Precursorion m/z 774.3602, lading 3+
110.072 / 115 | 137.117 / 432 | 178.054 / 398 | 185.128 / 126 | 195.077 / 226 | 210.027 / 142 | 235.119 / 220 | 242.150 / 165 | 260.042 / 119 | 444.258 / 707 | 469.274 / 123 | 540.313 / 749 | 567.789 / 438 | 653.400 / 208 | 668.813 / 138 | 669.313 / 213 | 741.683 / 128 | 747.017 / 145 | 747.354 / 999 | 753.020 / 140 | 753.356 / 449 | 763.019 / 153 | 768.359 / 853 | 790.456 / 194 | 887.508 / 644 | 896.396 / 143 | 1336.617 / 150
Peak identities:
185.128 y_1 +R[+10.0083]
242.150 y_2 +G
469.274 y_4 +NI
540.313 y_5 +A
653.400 y_6 +I
790.456 y_7 +H
887.508 y_8 +P
444.258 y_8^2
567.789 y_10^2 +C[+57.0215]S
1336.617 y_12 +SD
668.813 y_12^2
768.359 precursor-H2O^3
235.119 int PH
110.072 Imm-H
669.313 y_12^2 isotope
Peptide call: QM[+15.9949]EK[+8.0142]DETVSDC[+57.0215]SPHIANIGR[+10.0083], high
Modifications: oxidation on M2, a heavy SILAC label on K4, carbamidomethylation on C11 and a heavy SILAC label on R20
Formula: C80[13C]12H151N23[15N]6O36S2
Precursor mass error: +1.9 ppm
Share of listed intensity explained: 59%
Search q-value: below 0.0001
Neutral mass: 2320.059 Da

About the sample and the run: The peptides result from digestion with trypsin. Instrument used: Q Exactive. Fragmentation used: HCD.